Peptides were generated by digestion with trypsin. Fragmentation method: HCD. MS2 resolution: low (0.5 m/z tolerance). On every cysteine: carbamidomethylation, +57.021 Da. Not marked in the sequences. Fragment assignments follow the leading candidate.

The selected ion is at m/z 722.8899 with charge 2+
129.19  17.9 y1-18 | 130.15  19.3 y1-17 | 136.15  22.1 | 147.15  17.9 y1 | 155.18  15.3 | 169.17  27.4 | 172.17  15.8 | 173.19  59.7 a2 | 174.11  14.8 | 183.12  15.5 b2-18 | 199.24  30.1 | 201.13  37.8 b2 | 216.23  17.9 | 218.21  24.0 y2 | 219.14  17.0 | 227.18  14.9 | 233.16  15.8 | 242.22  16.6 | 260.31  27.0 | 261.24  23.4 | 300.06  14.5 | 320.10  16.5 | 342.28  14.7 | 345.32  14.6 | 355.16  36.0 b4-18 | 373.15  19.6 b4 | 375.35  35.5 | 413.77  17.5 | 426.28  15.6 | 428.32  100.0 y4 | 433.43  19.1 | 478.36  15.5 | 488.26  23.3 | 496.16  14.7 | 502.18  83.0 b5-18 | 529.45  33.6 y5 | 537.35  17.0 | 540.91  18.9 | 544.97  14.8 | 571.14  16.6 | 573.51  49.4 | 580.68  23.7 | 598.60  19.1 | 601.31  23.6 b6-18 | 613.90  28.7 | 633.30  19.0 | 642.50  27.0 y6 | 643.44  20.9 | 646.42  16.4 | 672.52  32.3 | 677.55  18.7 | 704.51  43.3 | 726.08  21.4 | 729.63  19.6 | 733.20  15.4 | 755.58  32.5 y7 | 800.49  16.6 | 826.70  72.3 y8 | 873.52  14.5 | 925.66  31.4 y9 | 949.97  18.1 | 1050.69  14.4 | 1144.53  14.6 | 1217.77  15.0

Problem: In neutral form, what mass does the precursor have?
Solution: 1443.765 Da = 2 × (m/z − 1.00728).

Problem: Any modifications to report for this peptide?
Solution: Yes. Mods: oxidation on M5.

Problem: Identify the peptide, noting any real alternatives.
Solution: EAGDM[Oxidation]VALLTPIAK
Chance of being right: 99%

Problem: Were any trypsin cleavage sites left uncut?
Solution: None.

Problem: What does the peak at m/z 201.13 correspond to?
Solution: The signal at m/z 201.13 corresponds to b2, namely the first 2 residues (EA), charge 1+.